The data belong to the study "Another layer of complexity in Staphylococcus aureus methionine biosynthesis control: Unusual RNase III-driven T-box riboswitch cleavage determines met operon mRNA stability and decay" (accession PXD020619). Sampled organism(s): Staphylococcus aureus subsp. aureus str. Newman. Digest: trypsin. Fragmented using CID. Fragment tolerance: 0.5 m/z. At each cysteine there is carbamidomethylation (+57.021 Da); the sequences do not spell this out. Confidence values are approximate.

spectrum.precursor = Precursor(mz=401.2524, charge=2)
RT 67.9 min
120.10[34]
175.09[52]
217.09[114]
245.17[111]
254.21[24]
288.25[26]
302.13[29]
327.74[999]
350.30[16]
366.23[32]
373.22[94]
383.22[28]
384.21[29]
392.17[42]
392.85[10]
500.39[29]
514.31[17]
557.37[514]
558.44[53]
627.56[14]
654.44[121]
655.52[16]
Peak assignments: y6^2+ 327.74, y5 557.37, y6 654.44, a2 217.09, b2 245.17, a4 373.22, y5 iso1 558.44, y1 175.09, prec-H2O^2+ 392.17, y4 500.39, b3 302.13, y2 288.25, b5 514.31, y6 iso1 655.52
Proposed peptide: FPGVLIR (prob. 0.99)
Calculated monoisotopic mass: 800.4909 Da; Precursor mass error: -0.8 ppm; Cleavages seen: 5 of 6; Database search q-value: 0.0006; Protein: Capsular polysaccharide synthesis enzyme CapG (capG, A0A0H3K5M7); Residues: 294-300; Residues whose order the peaks leave open: V4-L5